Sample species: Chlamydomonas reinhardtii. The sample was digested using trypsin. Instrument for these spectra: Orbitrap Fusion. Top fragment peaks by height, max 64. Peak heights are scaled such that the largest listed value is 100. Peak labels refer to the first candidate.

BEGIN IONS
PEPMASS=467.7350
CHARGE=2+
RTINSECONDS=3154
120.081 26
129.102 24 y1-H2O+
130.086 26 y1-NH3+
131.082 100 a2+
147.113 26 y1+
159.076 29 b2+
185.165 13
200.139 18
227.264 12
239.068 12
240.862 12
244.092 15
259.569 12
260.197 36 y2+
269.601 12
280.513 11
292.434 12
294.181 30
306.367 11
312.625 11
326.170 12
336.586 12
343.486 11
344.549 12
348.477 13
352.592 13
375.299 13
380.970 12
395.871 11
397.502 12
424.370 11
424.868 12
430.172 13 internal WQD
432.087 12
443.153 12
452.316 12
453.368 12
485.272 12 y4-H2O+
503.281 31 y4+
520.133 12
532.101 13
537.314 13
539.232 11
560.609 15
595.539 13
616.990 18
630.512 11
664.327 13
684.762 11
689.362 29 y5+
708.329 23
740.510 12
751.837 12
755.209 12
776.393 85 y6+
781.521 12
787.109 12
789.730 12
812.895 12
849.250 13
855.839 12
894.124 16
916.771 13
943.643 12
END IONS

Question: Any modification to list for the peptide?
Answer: No modification to report.

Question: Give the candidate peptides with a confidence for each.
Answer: SASWQDLK - confident, 99%